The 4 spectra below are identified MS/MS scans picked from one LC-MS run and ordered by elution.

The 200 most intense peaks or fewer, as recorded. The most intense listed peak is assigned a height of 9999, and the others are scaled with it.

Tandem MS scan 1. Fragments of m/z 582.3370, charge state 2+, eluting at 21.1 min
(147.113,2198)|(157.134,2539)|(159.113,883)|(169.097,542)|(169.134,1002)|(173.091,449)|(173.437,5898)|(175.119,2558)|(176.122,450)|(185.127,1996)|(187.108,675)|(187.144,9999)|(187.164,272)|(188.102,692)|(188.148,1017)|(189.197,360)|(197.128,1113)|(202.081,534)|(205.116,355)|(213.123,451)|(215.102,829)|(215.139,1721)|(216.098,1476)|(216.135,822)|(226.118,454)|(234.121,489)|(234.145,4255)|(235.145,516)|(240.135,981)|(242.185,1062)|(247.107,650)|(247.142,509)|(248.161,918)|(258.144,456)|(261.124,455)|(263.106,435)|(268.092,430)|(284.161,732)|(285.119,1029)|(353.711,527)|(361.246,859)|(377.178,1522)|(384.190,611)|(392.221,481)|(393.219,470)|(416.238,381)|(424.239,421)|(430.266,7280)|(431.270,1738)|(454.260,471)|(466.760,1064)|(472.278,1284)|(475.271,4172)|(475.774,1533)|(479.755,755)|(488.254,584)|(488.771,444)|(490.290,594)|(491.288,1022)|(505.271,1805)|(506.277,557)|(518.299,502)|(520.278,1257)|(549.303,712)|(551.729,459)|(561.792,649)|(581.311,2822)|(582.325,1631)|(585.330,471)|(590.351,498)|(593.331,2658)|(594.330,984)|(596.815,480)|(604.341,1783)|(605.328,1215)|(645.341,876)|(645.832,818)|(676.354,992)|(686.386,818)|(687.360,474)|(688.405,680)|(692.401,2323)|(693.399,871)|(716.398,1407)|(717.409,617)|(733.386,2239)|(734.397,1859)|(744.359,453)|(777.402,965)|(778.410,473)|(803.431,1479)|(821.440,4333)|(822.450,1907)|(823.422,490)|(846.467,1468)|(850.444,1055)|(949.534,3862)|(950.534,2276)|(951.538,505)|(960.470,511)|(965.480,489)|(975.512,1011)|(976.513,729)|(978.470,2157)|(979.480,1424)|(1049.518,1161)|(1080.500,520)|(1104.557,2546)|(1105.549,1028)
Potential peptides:
- TIKEVYPVSK (0.99)
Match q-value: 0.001 | Taxon: Clostridioides difficile | Neutral mass: 1162.659 Da
Peak identities:
ion	m/z
y1	147.113
y2	234.145
y4	430.266
y5	593.331
y6	692.401
y7	821.440
y8	949.534
y8++	475.271
b2	215.139
b4	472.278
b7++	416.238
y2-H2O	216.135
y7-H2O	803.431
y8-NH3++	466.760
b2-H2O	197.128
b6-H2O	716.398
a2	187.144
internal VS-CO	159.113
internal VS-H2O	169.097
internal VS	187.108
internal KE-H2O	240.135
internal IK	242.185
internal KE	258.144
internal YP	261.124
internal PVS	284.161
internal KEVY	520.278
a2 13C	188.148
y4 13C	431.270
y8++ 13C	475.774
y5 13C	594.330
y6 13C	693.399
y7 13C	822.450
y8 13C	950.534
y8 13C2	951.538

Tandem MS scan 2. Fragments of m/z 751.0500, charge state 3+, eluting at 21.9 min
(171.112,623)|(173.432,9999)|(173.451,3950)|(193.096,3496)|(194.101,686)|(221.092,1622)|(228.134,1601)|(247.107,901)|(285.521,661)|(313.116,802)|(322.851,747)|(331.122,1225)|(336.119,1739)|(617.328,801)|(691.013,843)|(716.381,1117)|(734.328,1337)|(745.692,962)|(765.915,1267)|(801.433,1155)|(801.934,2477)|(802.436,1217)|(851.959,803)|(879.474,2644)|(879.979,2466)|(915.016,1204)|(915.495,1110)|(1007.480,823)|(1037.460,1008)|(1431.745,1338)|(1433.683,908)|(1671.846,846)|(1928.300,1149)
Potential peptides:
- GYDSAGVAVNSSNEKELNIRK (0.90)
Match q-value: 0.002 | Taxon: Clostridioides difficile | Neutral mass: 2250.128 Da
Peak identities:
ion	m/z
y12	1431.745
y12++	716.381
y13++	765.915
y14++	801.433
y16++	879.474
b2	221.092
b3	336.119
a2	193.096
internal AGV	228.134
internal SNE-H2O	313.116
internal SNE	331.122
a2 13C	194.101
y16++ 13C	879.979

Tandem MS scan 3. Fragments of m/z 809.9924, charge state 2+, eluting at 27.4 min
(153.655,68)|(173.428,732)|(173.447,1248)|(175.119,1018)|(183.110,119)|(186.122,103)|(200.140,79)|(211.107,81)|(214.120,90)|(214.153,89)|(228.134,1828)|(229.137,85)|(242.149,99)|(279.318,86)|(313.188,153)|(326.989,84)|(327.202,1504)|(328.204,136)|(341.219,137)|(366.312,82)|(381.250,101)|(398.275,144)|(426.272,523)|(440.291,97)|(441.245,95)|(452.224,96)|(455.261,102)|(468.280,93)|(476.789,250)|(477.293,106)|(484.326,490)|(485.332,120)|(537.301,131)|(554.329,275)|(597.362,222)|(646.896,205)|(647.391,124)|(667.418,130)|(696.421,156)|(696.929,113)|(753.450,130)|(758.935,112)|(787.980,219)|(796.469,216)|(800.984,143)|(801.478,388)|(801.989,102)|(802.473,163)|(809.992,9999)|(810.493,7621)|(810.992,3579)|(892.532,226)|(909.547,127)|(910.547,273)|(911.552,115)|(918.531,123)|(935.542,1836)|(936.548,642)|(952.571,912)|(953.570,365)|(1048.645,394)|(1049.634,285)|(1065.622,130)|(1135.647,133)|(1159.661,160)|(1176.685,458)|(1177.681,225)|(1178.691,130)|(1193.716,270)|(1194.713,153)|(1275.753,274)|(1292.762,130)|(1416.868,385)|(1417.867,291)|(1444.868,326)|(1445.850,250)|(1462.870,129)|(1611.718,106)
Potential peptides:
- LNVVQIPTNRPVIR (0.99)
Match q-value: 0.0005 | Taxon: Clostridioides difficile | Neutral mass: 1617.970 Da
Peak identities:
ion	m/z
y1	175.119
y4	484.326
y8	952.571
y8++	476.789
y10	1193.716
y10++	597.362
y11	1292.762
y11++	646.896
y12++	696.421
y13++	753.450
b2	228.134
b3	327.202
b4	426.272
b5	554.329
b6	667.418
b10	1135.647
b13	1444.868
y8-NH3	935.542
y8-NH3++	468.280
y10-NH3	1176.685
y11-NH3	1275.753
b2-NH3	211.107
b5-NH3	537.301
a2	200.140
a4	398.275
a13	1416.868
p-H2O++	800.984
p-NH3++	801.478
p++	809.992
internal NV	214.120
internal QI	242.149
internal NVV	313.188
internal VQI	341.219
internal NVVQ	441.245
b2 13C	229.137
b3 13C	328.204
y8++ 13C	477.293
y4 13C	485.332
y12++ 13C	696.929
p++ 13C	810.493
p++ 13C2	810.992
y8-NH3 13C	936.548
y8 13C	953.570
y10-NH3 13C	1177.681
y10-NH3 13C2	1178.691
y10 13C	1194.713
a13 13C	1417.867

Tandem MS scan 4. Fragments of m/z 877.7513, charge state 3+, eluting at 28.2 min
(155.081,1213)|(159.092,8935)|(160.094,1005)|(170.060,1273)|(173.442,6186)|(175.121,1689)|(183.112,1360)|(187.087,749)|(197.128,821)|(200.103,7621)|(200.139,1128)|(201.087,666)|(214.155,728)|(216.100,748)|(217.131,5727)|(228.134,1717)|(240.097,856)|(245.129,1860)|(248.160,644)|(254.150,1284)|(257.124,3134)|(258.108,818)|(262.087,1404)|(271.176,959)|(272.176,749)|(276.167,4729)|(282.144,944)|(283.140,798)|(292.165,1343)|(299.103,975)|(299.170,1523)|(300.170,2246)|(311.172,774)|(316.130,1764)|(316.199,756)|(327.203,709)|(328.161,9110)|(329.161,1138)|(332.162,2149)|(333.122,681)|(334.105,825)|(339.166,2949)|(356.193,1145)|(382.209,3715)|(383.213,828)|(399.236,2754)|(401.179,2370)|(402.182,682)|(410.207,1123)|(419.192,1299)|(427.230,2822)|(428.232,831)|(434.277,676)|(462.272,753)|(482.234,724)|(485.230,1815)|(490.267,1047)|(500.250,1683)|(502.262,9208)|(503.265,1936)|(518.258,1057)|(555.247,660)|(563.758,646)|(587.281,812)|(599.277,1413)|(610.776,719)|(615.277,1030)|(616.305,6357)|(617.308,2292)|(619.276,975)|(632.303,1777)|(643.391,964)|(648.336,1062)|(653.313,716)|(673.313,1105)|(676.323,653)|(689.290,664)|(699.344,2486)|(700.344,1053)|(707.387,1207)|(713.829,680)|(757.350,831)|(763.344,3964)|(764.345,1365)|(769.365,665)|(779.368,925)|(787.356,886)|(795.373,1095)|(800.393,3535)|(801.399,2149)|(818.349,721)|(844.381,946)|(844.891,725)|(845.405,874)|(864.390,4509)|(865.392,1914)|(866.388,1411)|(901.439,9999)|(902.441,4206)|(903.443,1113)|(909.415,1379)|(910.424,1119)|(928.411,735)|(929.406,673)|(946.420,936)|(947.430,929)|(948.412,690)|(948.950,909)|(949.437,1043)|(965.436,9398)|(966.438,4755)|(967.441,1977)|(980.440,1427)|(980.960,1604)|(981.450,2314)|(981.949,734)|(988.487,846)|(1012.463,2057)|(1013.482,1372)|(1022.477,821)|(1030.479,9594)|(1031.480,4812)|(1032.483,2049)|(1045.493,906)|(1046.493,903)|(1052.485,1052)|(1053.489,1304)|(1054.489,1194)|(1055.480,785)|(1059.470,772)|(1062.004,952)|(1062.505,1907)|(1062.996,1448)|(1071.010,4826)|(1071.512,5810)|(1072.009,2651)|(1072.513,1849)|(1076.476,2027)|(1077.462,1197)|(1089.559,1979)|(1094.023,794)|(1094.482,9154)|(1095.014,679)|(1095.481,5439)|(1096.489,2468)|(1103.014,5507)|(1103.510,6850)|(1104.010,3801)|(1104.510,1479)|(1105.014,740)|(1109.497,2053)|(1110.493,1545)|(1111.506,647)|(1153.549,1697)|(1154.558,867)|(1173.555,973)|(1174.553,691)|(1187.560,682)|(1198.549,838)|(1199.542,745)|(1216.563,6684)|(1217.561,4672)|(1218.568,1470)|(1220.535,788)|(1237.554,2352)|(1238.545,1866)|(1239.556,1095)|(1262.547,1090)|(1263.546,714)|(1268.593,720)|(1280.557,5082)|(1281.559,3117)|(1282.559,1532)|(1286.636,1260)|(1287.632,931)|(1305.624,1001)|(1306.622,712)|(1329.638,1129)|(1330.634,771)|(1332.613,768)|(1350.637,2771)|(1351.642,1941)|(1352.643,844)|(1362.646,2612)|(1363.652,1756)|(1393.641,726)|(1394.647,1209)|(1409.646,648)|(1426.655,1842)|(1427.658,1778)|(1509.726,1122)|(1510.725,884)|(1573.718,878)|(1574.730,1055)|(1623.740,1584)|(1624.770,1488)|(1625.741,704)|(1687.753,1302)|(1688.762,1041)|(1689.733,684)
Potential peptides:
- AGAQVPFSSVNFGTDTSEEGRM[+15.9949]VTK (0.90)
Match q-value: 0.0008 | Taxon: Clostridioides difficile | Neutral mass: 2630.232 Da
Peak identities:
ion	m/z
y2	248.160
y6	707.387
y9	1052.485
y10	1153.549
y11	1268.593
y13	1426.655
y13++	713.829
y14	1573.718
y14++	787.356
y15	1687.753
y15++	844.381
y18++	980.960
y20++	1103.014
y22++	1216.563
b3	200.103
b4	328.161
b5	427.230
b9	845.405
y6-CH4SO	643.391
y10-CH4SO	1089.559
y12-CH4SO	1305.624
y12-H2O++	676.323
y13-CH4SO	1362.646
y13-NH3	1409.646
y14-CH4SO	1509.726
y17-H2O++	928.411
y18-CH4SO++	948.950
y19-H2O++	1045.493
y20-CH4SO++	1071.010
y20-H2O++	1094.023
y20-NH3++	1094.482
b5-NH3	410.207
a5	399.236
internal GAQ	257.124
internal AQV	299.170
internal PFS	332.162
internal GAQV	356.193
internal PFSS	419.192
internal PFSSV	518.258
internal PFSSVN	632.303
b5 13C	428.232
y9 13C	1053.489
y9 13C2	1054.489
y20-CH4SO++ 13C	1071.512
y20-CH4SO++ 13C2	1072.009
y20-CH4SO++ 13C3	1072.513
y20++ 13C	1103.510
y20++ 13C2	1104.010
y20++ 13C3	1104.510
y10 13C	1154.558
y12-CH4SO 13C	1306.622
y13-CH4SO 13C	1363.652
y13 13C	1427.658
y14-CH4SO 13C	1510.725
y14 13C	1574.730
y15 13C	1688.762
Apparently also in the isolation window: YKGLGEM[+15.9949]NAEQLWETTM[+15.9949]NPETR (3+), giving y1 175.121, y2 276.167, b2 292.165, b4 462.272, y4 502.262, y5 616.305, b6 648.336, y6 763.344, b7 795.373, y7 864.390, b8 909.415, y8 965.436, b10 1109.497, b11 1237.554, y10 1280.557, b12 1350.637, y11 1393.641

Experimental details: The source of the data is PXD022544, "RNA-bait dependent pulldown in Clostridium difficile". Sample organism: Clostridioides difficile 630. Bait RNAs coupled to adaptor-biotin streptavidin Dynabeads M-270; lysate applied, washed, eluted with LDS sample buffer; LC-MS/MS on Orbitrap Fusion. Experimental condition: strain: 630; material: cell lysate; extract: RNA-bait pull-down eluate (streptavidin beads). Protein digestion was performed with trypsin. Measured on Orbitrap Fusion (HCD).